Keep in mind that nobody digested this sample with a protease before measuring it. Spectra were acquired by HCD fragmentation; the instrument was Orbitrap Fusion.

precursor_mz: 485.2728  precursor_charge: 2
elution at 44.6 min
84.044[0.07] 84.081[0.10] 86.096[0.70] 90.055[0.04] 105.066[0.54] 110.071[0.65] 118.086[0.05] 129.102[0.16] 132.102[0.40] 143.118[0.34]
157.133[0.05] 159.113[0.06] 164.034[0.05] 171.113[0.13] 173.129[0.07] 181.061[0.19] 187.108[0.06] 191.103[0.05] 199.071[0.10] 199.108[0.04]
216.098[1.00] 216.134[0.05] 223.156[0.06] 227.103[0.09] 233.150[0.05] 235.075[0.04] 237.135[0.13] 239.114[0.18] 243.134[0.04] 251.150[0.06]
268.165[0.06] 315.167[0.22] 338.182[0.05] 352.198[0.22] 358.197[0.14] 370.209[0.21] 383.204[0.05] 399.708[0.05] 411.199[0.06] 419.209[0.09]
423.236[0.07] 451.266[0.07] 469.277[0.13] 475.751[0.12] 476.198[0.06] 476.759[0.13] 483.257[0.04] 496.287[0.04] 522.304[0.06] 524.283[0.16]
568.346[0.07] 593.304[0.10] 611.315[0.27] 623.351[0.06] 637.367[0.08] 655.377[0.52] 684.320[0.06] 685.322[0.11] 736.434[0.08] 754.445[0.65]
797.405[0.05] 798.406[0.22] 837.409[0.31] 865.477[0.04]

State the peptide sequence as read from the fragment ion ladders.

For precursor m/z 485.2728 and charge 2+: neutral mass 968.531 Da.

The y series goes from the C-terminus, and its starting value is water plus a proton (19.018):
y1 132.102: +113.084 = L/I
y2 233.150: +101.048 = T
y3 370.209: +137.059 = H
y4 469.277: +99.068 = V
y5 568.346: +99.069 = V
y6 655.377: +87.031 = S
y7 754.445: +99.068 = V
From the final y ion to the full peptide (MH+): 215.09 = perhaps N + T, or Q + S (order unknown)

From a start of one proton (1.007), the b ions read from the N-terminal end:
b2 216.098: +215.091 = perhaps N + T, or Q + S (order unknown)
b3 315.167: +99.069 = V

Result: {215.091}VSVVHTL, incomplete where a mass is shown. Each L may be isoleucine.

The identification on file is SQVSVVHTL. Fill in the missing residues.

SQ accounts for the 215.091 gap (calc. 215.091).
Its calculated mass is 968.529 Da, and the precursor gives 968.531.

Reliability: 99%
Fragment ions: y1 +L (132.102), y2 +T (233.150), y3 +H (370.209), y4 +V (469.277), y5 +V (568.346), y6 +S (655.377), y7 +V (754.445), b2 +SQ (216.098), b3 +V (315.167), y3-H2O (352.198), y4-H2O (451.266), y6-H2O (637.367), y7-H2O (736.434), y8-NH3 (865.477), b2-NH3 (199.071), b5-H2O (483.257), parent-NH3(2+) (476.759), internal VS-CO (159.113), internal VS (187.108), internal VH (237.135), internal HT (239.114), internal VHT (338.182), internal SVVH (423.236), imm. Q-NH3 (84.044), imm. L/I (86.096), imm. H (110.071)